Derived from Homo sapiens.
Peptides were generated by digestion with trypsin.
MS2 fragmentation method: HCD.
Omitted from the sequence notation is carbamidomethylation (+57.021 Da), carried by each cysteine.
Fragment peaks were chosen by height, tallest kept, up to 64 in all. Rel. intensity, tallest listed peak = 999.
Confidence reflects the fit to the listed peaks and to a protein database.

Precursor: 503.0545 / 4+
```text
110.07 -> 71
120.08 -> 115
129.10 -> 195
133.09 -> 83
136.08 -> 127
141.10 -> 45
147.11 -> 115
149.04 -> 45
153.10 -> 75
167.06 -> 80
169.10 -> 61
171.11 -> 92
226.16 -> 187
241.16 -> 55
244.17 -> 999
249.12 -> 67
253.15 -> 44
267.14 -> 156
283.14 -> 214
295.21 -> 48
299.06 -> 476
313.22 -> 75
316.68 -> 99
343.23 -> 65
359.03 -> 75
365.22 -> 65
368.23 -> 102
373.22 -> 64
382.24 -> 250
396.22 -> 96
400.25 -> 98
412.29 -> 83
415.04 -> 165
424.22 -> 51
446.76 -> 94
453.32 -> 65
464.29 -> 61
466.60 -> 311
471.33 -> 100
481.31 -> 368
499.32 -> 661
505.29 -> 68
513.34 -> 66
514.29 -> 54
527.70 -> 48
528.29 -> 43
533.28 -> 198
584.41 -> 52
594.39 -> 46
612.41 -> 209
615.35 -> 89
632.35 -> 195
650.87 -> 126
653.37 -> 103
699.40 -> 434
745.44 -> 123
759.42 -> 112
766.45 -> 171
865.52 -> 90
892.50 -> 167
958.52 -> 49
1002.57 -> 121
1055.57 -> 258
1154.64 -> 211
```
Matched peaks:
* 244.17 = y(2)
* 499.32 = b(5)
* 699.40 = y(12)²⁺
* 481.31 = b(5)-H2O
* 466.60 = y(12)³⁺
* 283.14 = int. PAN
* 612.41 = b(6)
* 533.28 = int. PANIH
* 632.35 = int. PANIHV
* 129.10 = y(1)-H2O
* 226.16 = y(2)-H2O
* 766.45 = y(6)
* 136.08 = immonium Y
* 650.87 = y(11)²⁺
* 120.08 = immonium F
* 147.11 = y(1)
* 653.37 = y(5)
* 471.33 = a(5)
* 396.22 = int. LPAN
* 865.52 = y(7)
* 615.35 = y(10)²⁺
* 412.29 = b(4)
* 313.22 = b(3)
* 110.07 = immonium H
* 343.23 = y(3)
* 169.10 = int. PA
* 241.16 = b(5)-H2O²⁺
* 584.41 = a(6)
* 424.22 = int. LFY
* 295.21 = b(3)-H2O
* 141.10 = int. PA-CO
Shortlist:
1. KALVSLPANIHVLFYVPK [0.99]
Modifications: none
Calculated mass: 2008.1874 Da
Precursor error: +0.8 ppm
Matched intensity: 61%
From protein: BPI fold-containing family B member 3 (BPIFB3, P59826)
Residues: 351-368
Taxon: Homo sapiens
Precursor neutral mass: 2008.189 Da